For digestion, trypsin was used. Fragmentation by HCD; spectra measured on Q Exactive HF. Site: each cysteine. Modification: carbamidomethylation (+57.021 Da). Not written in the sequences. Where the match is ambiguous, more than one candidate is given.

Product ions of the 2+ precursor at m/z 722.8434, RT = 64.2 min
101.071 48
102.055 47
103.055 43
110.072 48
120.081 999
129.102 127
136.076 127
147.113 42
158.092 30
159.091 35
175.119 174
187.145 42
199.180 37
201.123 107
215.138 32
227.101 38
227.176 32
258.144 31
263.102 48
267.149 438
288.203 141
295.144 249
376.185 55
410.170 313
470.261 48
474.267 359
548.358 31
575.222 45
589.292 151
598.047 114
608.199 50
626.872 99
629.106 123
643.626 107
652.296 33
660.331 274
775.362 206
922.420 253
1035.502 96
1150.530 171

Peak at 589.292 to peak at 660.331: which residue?
The gap comes to 71.039. The residue that fits is alanine (A), residue mass 71.037.

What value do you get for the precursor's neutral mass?
Mass (neutral) 1443.672 Da, computed as (m/z − 1.00728) × 2.

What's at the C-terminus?
Arginine [R].

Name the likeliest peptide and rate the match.
FFDLFDAN[Deamidated]GELR (confident)

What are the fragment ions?
120.08	immonium F
267.15	a2
474.27	y4
410.17	b3
660.33	y6
922.42	y8
295.14	b2
775.36	y7
175.12	y1
1150.53	y10
589.29	y5
288.20	y2
1035.50	y9
376.19	internal-FDL
263.10	internal-FD
102.06	immonium E
158.09	y1-NH3